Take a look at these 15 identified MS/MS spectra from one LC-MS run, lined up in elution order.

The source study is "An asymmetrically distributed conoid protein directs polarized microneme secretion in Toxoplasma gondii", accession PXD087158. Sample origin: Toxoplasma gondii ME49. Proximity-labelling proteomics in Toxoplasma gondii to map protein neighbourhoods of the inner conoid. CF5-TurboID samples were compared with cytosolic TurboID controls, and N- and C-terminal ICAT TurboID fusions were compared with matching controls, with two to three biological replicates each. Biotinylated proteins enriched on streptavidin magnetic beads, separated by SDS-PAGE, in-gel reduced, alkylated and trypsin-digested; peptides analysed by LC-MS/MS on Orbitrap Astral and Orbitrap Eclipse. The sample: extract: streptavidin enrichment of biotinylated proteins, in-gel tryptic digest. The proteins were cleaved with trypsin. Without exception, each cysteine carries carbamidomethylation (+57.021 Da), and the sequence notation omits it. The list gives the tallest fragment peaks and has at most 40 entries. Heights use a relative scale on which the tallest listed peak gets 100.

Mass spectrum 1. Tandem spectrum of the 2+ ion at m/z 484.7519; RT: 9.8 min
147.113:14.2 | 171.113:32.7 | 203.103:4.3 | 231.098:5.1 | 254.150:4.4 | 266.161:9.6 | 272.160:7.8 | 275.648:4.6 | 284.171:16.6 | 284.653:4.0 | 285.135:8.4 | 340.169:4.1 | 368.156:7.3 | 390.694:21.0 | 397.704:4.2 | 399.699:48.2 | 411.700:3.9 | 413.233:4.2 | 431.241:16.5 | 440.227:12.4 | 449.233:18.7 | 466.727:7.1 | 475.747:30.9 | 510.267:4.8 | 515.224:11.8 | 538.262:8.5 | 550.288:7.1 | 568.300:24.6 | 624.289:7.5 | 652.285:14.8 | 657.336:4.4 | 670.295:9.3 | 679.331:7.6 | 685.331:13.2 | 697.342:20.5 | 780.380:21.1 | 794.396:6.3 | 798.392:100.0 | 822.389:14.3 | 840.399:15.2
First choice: AVTEHFHK (0.99)
Calculated mass: 967.4876 Da; Precursor error: +1.7 ppm
Ion assignments:
147.113	y1
284.171	y2
431.241	y3
568.300	y4
284.653	y4++
697.342	y5
798.392	y6
399.699	y6++
449.233	y7++
171.113	b2
272.160	b3
538.262	b5
685.331	b6
822.389	b7
411.700	b7++
266.161	y2-H2O
550.288	y4-H2O
679.331	y5-H2O
340.169	y5-H2O++
780.380	y6-H2O
390.694	y6-H2O++
440.227	y7-H2O++
254.150	b3-H2O
510.267	a5
657.336	a6
794.396	a7
475.747	prec-H2O++
203.103	int TE-CO
231.098	int TE
285.135	int HF
368.156	int TEH
515.224	int TEHF

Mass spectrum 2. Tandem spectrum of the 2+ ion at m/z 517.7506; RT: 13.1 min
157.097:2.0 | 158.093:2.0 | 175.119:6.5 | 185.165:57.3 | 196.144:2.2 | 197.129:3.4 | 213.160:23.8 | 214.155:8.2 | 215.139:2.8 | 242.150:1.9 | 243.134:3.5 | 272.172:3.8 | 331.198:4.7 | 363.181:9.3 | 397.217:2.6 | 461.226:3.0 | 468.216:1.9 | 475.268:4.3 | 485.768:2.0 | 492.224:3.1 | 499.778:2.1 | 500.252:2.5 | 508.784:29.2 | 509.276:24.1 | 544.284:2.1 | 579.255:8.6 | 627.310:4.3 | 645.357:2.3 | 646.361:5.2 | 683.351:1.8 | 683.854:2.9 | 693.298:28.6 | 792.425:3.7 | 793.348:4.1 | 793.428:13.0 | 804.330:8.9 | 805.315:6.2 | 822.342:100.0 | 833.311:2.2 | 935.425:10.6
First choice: VIENSEGMR (0.99)
Calculated mass: 1033.4862 Da; Precursor error: +0.4 ppm
Ion assignments:
175.119	y1
363.181	y3
492.224	y4
579.255	y5
693.298	y6
822.342	y7
935.425	y8
468.216	y8++
213.160	b2
158.093	y1-NH3
804.330	y7-H2O
805.315	y7-NH3
185.165	a2
215.139	int IE-CO
243.134	int IE

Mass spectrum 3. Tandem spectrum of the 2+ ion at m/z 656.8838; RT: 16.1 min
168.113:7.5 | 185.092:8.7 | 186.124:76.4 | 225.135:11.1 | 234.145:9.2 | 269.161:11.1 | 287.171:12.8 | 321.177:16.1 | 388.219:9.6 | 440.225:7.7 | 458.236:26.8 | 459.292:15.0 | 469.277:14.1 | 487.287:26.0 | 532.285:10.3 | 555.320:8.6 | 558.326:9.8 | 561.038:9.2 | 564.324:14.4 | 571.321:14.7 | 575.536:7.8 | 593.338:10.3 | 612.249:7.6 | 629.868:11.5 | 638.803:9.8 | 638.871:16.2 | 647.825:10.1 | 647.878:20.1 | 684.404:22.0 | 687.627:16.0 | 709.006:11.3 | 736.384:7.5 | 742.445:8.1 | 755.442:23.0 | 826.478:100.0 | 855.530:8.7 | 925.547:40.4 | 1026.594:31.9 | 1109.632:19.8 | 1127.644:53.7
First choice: GKTTVAALIHSSK (0.99)
Calculated mass: 1311.7510 Da; Precursor error: +1.5 ppm
Ion assignments:
234.145	y2
321.177	y3
458.236	y4
571.321	y5
684.404	y6
755.442	y7
826.478	y8
925.547	y9
1026.594	y10
1127.644	y11
564.324	y11++
186.124	b2
287.171	b3
388.219	b4
487.287	b5
558.326	b6
742.445	b8
855.530	b9
440.225	y4-H2O
1109.632	y11-H2O
555.320	y11-H2O++
168.113	b2-H2O
269.161	b3-H2O
469.277	b5-H2O
459.292	a5
647.878	prec-H2O++

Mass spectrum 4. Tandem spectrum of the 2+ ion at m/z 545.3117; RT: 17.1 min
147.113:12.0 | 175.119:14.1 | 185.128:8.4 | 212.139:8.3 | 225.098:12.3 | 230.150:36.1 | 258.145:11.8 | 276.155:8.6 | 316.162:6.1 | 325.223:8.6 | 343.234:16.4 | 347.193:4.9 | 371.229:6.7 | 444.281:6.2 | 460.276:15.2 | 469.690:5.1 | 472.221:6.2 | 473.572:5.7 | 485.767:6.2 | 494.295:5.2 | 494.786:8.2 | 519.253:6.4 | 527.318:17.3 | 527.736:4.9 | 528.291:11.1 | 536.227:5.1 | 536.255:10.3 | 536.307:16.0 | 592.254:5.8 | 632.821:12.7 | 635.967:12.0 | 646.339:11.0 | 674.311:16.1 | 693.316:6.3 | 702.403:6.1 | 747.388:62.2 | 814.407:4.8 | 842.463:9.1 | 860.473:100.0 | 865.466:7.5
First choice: TKLTADLAEK (0.99)
Calculated mass: 1088.6077 Da; Precursor error: +1.0 ppm
Ion assignments:
147.113	y1
276.155	y2
347.193	y3
460.276	y4
646.339	y6
747.388	y7
860.473	y8
494.786	y9++
230.150	b2
343.234	b3
444.281	b4
258.145	y2-H2O
842.463	y8-H2O
212.139	b2-H2O
325.223	b3-H2O
536.307	prec-H2O++
185.128	int LA

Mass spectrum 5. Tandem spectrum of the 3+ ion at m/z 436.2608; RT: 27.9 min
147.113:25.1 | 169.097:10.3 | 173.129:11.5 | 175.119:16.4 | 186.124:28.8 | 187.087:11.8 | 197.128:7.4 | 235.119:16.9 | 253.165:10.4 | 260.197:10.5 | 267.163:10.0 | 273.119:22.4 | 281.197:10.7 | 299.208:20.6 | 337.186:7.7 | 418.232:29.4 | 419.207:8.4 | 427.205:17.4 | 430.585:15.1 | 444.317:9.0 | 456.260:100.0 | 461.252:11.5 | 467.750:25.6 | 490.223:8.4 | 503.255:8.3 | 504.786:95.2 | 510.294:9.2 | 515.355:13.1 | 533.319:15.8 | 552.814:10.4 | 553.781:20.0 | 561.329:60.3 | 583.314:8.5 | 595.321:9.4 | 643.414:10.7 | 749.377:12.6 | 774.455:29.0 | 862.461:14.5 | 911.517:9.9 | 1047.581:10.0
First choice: GKLPHMQAALLK (0.99)
Calculated mass: 1305.7591 Da; Precursor error: +1.1 ppm
Ion assignments:
147.113	y1
260.197	y2
444.317	y4
515.355	y5
643.414	y6
774.455	y7
911.517	y8
456.260	y8++
504.786	y9++
561.329	y10++
186.124	b2
299.208	b3
533.319	b5
267.163	b5++
467.750	b9++
1047.581	b10
552.814	y10-NH3++
169.097	b2-NH3
281.197	b3-H2O
430.585	prec-NH3+++
235.119	int PH

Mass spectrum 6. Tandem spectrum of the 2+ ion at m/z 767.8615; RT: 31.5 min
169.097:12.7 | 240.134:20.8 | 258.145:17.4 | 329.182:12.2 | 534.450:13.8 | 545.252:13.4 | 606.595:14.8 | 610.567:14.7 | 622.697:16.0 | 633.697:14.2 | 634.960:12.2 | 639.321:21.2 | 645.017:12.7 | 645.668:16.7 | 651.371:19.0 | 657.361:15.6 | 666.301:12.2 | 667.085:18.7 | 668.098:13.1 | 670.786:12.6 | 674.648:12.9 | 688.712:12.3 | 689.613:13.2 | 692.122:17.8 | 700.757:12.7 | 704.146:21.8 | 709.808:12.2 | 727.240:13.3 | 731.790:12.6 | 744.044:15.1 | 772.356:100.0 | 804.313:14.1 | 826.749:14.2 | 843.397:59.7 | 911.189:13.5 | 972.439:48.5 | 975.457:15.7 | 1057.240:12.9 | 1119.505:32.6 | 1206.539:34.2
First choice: VSAASFEAPEGGGEAR (0.90)
Calculated mass: 1533.7059 Da; Precursor error: +1.6 ppm
Ion assignments:
772.356	y8
843.397	y9
972.439	y10
1119.505	y11
1206.539	y12
258.145	b3
329.182	b4
666.301	y14-NH3++
709.808	y15-NH3++
169.097	b2-H2O
240.134	b3-H2O

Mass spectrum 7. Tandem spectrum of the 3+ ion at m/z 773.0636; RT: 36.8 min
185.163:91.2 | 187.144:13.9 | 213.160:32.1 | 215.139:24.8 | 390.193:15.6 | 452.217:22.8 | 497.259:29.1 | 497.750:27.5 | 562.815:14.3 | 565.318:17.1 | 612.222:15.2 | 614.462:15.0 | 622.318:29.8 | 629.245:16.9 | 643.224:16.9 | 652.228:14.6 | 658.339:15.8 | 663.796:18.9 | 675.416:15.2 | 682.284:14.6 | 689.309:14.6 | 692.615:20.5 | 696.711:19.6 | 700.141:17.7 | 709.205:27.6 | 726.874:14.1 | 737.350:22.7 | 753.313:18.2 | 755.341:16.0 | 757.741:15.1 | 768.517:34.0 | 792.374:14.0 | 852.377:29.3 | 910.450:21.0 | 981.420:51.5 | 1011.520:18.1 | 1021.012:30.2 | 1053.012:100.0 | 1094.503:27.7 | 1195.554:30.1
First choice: IVPNKQNNTLTIEDDGIGM[+15.9949]TK (0.90)
Calculated mass: 2316.1631 Da; Precursor error: +2.5 ppm
Ion assignments:
452.217	y4
622.318	y6
737.350	y7
852.377	y8
981.420	y9
1094.503	y10
1195.554	y11
1053.012	y19++
213.160	b2
1021.012	y19-CH4SO++
185.163	a2
187.144	int TL-CO
215.139	int TL

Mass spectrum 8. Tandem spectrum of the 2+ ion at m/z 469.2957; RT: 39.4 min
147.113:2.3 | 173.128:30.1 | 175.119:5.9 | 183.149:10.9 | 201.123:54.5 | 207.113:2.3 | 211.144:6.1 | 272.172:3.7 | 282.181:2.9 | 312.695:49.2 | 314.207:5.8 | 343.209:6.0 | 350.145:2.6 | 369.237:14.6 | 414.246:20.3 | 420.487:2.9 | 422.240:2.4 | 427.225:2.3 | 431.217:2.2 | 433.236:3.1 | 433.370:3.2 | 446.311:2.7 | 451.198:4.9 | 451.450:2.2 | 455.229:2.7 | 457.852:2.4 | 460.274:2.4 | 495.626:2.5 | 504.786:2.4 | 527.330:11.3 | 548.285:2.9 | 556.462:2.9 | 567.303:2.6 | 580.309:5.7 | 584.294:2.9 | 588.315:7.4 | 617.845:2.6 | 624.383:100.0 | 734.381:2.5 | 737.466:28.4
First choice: TVLPLAAPR (0.99)
Calculated mass: 936.5757 Da; Precursor error: +1.3 ppm
Ion assignments:
175.119	y1
272.172	y2
343.209	y3
414.246	y4
527.330	y5
624.383	y6
312.695	y6++
737.466	y7
369.237	y7++
201.123	b2
314.207	b3
173.128	a2
183.149	int LP-CO
211.144	int LP
282.181	int PLA

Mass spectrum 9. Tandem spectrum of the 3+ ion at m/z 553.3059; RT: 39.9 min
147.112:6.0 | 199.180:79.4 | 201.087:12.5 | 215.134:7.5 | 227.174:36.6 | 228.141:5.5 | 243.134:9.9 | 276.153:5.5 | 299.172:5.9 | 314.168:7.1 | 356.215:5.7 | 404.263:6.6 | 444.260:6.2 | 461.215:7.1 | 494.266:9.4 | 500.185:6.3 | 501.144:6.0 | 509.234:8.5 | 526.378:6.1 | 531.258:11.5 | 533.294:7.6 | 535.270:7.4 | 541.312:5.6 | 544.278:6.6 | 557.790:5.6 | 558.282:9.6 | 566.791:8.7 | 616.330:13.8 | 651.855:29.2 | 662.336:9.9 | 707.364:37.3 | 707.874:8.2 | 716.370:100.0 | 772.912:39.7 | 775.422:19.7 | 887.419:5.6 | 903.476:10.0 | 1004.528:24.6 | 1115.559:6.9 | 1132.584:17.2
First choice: LLEAVQTQLEEKEK (0.99)
Calculated mass: 1656.8934 Da; Precursor error: +1.5 ppm
Ion assignments:
147.112	y1
276.153	y2
533.294	y4
662.336	y5
775.422	y6
903.476	y7
1004.528	y8
1132.584	y9
566.791	y9++
616.330	y10++
651.855	y11++
716.370	y12++
772.912	y13++
227.174	b2
356.215	b3
1115.559	y9-NH3
557.790	y9-H2O++
558.282	y9-NH3++
707.364	y12-H2O++
199.180	a2
201.087	int EA
243.134	int LE
299.172	int AVQ
314.168	int LEA

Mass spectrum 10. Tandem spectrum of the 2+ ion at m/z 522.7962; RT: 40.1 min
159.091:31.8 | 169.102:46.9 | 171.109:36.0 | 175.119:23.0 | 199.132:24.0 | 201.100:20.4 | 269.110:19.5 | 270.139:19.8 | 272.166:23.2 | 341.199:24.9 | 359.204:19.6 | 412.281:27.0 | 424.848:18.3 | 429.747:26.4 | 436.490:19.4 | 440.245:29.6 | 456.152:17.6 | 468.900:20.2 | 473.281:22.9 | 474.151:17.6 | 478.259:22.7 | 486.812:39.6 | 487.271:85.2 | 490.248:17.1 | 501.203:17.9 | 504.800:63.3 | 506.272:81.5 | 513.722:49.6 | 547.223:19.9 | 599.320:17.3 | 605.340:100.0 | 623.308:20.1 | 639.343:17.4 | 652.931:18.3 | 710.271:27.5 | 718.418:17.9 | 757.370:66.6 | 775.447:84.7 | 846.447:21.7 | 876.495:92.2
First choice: APTGLVFSPR (0.99)
Calculated mass: 1043.5764 Da; Precursor error: +1.4 ppm
Ion assignments:
175.119	y1
359.204	y3
506.272	y4
605.340	y5
718.418	y6
775.447	y7
876.495	y8
440.245	b5
429.747	y8-H2O++

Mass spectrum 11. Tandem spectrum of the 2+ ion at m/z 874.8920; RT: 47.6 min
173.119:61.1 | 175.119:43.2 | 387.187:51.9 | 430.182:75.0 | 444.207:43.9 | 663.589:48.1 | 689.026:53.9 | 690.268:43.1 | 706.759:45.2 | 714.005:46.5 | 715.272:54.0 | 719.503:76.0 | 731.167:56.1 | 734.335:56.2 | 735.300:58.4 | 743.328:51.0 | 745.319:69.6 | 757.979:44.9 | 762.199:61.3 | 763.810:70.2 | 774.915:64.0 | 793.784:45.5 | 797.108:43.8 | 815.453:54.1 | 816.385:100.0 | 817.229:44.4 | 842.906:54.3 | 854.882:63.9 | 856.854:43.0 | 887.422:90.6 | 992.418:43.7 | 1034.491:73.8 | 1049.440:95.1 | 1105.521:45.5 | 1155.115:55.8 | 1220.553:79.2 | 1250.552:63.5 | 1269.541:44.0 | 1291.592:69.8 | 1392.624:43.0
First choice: DVDGAADAFAATEGAPDR (0.90)
Calculated mass: 1747.7649 Da; Precursor error: +2.6 ppm
Ion assignments:
175.119	y1
816.385	y8
887.422	y9
1034.491	y10
1105.521	y11
1220.553	y12
1291.592	y13

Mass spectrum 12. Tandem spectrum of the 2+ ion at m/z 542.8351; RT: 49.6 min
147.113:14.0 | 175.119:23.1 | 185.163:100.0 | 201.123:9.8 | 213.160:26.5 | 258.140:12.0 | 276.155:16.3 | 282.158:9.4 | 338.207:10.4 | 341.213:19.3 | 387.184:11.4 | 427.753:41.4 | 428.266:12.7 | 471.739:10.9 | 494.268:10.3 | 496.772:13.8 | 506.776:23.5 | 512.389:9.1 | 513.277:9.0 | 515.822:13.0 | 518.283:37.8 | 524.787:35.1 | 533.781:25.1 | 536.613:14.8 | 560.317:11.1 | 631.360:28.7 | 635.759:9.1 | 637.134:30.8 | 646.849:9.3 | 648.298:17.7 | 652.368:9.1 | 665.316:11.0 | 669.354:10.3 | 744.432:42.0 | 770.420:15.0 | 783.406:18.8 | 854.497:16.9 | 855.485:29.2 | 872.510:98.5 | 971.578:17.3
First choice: LVQLLIEEK (0.99)
Calculated mass: 1083.6540 Da; Precursor error: +1.6 ppm
Ion assignments:
147.113	y1
276.155	y2
518.283	y4
872.510	y7
971.578	y8
213.160	b2
387.184	y3-H2O
854.497	y7-H2O
855.485	y7-NH3
427.753	y7-H2O++
185.163	a2

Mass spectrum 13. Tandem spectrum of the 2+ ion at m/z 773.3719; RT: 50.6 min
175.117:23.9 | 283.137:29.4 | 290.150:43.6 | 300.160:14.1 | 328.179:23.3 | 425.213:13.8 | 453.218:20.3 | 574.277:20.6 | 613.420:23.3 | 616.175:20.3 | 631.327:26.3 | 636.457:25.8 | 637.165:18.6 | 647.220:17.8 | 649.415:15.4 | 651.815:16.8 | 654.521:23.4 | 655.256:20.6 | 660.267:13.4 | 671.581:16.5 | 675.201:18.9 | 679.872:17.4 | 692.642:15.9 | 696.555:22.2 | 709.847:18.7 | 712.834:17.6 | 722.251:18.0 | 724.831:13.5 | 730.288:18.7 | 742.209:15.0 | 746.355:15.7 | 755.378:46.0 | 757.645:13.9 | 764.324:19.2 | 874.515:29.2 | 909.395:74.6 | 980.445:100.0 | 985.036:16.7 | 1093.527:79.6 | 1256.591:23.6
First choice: AAFYLAYDENNVR (0.99)
Calculated mass: 1544.7260 Da; Precursor error: +2.1 ppm
Ion assignments:
175.117	y1
631.327	y5
746.355	y6
909.395	y7
980.445	y8
1093.527	y9
1256.591	y10
290.150	b3
453.218	b4

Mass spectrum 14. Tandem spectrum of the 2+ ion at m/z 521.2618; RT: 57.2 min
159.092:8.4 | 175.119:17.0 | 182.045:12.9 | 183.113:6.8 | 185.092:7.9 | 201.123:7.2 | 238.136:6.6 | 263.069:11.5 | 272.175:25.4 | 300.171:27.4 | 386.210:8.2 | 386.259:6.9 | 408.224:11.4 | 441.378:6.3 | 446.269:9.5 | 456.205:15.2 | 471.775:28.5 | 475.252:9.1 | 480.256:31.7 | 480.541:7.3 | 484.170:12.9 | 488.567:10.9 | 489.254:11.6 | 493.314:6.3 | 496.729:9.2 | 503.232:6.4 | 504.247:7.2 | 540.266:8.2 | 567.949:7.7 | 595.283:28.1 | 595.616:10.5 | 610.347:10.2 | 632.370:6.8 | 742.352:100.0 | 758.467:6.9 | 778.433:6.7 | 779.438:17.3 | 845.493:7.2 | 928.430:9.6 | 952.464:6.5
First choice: LWFDAYAR (0.99)
Calculated mass: 1040.5080 Da; Precursor error: +1.0 ppm
Ion assignments:
175.119	y1
480.256	y4
595.283	y5
742.352	y6
928.430	y7
300.171	b2
456.205	y7-NH3++
272.175	a2
159.092	imm(W)

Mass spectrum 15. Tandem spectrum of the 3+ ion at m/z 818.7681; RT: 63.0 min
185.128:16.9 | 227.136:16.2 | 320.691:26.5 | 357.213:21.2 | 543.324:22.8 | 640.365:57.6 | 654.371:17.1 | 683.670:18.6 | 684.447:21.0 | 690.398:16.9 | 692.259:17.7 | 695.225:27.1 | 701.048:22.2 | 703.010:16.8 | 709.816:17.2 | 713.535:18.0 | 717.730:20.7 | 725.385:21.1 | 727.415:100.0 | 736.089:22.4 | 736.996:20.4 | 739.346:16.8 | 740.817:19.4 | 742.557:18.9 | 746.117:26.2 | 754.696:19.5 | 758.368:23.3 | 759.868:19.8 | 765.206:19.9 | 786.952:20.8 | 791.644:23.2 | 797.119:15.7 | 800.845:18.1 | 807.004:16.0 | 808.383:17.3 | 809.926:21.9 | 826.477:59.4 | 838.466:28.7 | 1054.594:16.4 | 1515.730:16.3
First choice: KEVPEAAITEQGFDIVSPPGTLR (0.90)
Calculated mass: 2453.2802 Da; Precursor error: +0.9 ppm
Ion assignments:
543.324	y5
320.691	y6++
727.415	y7
826.477	y8
1054.594	y10
357.213	b3
725.385	b7
838.466	b8
1515.730	b14
758.368	b14++